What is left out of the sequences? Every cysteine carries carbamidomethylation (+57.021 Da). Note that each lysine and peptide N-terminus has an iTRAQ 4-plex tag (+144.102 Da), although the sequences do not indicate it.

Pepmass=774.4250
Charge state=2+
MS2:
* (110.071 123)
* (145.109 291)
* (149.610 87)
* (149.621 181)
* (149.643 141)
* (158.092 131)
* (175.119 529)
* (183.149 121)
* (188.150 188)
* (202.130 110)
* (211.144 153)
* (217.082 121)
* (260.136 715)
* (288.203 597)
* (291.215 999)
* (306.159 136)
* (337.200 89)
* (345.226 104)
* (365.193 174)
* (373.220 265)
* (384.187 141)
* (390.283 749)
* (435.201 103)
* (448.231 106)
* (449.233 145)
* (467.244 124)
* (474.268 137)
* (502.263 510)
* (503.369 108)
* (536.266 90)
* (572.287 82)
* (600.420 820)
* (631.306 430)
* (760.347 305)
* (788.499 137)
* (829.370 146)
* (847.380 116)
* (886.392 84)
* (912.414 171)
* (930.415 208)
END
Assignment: DLEEESTPIVK
Confidence in the match: confident, 99%
Chemical formula: C62[13C]6H114N14[15N]2O24 | Calculated monoisotopic mass: 1546.8334 Da | Backbone bonds with an ion: 10 of 10 | Precursor neutral mass: 1546.835 Da | Stretches of unproven order: none
Matched peaks: 291.215: y1, 390.283: y2, 503.369: y3, 600.420: y4, 788.499: y6, 260.136: b1, 373.220: b2, 502.263: b3, 631.306: b4, 760.347: b5, 847.380: b6, 829.370: b6-H2O, 930.415: b7-H2O, 345.226: a2, 474.268: a3, 183.149: internal PI-CO, 211.144: internal PI, 217.082: internal ES, 145.109: cleaved tag

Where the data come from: The sample derives from Mus musculus. Experimental condition: material: sperm; itraq mix: Cmtm4 knockout and wild type. Proteolysis: trypsin. MS instrument: Q Exactive.